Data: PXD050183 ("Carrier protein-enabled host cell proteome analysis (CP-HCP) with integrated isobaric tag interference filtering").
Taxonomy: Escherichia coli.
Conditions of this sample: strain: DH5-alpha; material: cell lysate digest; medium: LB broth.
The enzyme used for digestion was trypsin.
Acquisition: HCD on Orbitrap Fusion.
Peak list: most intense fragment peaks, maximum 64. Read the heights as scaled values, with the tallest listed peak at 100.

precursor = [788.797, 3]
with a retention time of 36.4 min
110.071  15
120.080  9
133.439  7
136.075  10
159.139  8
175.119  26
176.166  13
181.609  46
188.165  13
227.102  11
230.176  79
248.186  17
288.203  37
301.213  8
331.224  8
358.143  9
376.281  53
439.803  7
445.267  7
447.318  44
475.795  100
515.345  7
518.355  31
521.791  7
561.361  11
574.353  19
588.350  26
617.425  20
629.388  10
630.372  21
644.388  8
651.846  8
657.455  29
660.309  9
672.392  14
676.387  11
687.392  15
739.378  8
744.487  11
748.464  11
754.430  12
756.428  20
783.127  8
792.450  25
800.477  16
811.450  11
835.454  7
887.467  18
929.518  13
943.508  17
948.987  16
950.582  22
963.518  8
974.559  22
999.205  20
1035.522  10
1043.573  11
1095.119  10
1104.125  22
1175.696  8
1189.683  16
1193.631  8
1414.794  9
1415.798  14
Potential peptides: {"[+229.1629]-TFK[+229.1629]DPQPSFNSPIAK[+229.1629]": "99%"}
Chemical formula: C101[13C]12H177N22[15N]3O29
Calculated monoisotopic mass: 2363.3458 Da
Matched intensity: 33%
Bond coverage: 7 of 14
From protein: Putative glutamine amidotransferase YafJ (yafJ, Q47147)
Order not fixed by the main ion series: F2-D4, P5-Q6, P7-N10, P12-I13
Interpreted peaks:
110.071  15 unknown
120.080  9 immonium F
133.439  7 unknown
136.075  10 unknown
159.139  8 unknown
175.119  26 unknown
176.166  13 unknown
181.609  46 unknown
188.165  13 unknown
227.102  11 unknown
230.176  79 unknown
248.186  17 unknown
288.203  37 unknown
301.213  8 unknown
331.224  8 b1
358.143  9 unknown
376.281  53 y1
439.803  7 unknown
445.267  7 unknown
447.318  44 y2
475.795  100 b4++
515.345  7 unknown
518.355  31 unknown
521.791  7 unknown
561.361  11 unknown
574.353  19 unknown
588.350  26 b6++
617.425  20 unknown
629.388  10 unknown
630.372  21 unknown
644.388  8 unknown
651.846  8 unknown
657.455  29 y4
660.309  9 unknown
672.392  14 unknown
676.387  11 unknown
687.392  15 unknown
739.378  8 unknown
744.487  11 y5
748.464  11 unknown
754.430  12 unknown
756.428  20 y12-H2O++
783.127  8 prec-NH3+++
792.450  25 unknown
800.477  16 unknown
811.450  11 unknown
835.454  7 unknown
887.467  18 unknown
929.518  13 unknown
943.508  17 unknown
948.987  16 unknown
950.582  22 b4
963.518  8 unknown
974.559  22 unknown
999.205  20 unknown
1035.522  10 unknown
1043.573  11 unknown
1095.119  10 unknown
1104.125  22 unknown
1175.696  8 b6
1189.683  16 y9
1193.631  8 unknown
1414.794  9 y11
1415.798  14 y11 isotope